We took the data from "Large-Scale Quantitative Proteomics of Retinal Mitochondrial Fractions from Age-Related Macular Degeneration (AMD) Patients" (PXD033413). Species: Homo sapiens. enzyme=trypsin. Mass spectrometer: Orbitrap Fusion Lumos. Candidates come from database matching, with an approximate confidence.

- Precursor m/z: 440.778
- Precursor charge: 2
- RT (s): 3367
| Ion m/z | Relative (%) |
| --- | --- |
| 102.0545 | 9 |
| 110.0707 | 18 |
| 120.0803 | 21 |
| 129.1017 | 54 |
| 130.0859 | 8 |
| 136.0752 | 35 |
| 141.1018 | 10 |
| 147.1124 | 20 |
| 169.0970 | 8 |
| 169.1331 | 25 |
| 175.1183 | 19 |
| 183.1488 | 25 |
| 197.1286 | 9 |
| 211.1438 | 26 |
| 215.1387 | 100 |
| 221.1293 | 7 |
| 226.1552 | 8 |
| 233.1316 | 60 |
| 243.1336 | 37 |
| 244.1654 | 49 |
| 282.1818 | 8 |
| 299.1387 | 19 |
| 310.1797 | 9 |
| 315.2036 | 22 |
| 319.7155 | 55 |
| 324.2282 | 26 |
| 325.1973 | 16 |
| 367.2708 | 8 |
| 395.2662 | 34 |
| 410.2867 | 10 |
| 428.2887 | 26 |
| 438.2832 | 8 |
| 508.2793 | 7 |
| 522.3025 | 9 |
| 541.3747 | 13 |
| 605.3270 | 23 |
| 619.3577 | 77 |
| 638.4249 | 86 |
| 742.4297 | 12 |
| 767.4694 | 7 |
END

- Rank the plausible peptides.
    LEPLLAPK (confidence 99%)

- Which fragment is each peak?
  - 215.1387: a2+
- 638.4249: y6+
- 319.7155: y6++
- 129.1017: y1-H2O+
- 244.1654: y2+
- 243.1336: b2+
- 395.2662: internal PLLA
- 211.1438: internal PL
- 324.2282: internal PLL
- 428.2887: y4+
- 183.1488: internal PL-CO
- 315.2036: y3+
- 147.1124: y1+
- 541.3747: y5+
- 141.1018: internal AP-CO
- 102.0545: imm. E
- 130.0859: y1-NH3+
- 169.0970: internal AP
- 282.1818: internal LAP
- 226.1552: y2-H2O+
- 767.4694: y7+

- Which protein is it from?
  Membrane-associated phosphatidylinositol transfer protein 1 (PITPNM1, O00562), residues 740 to 747.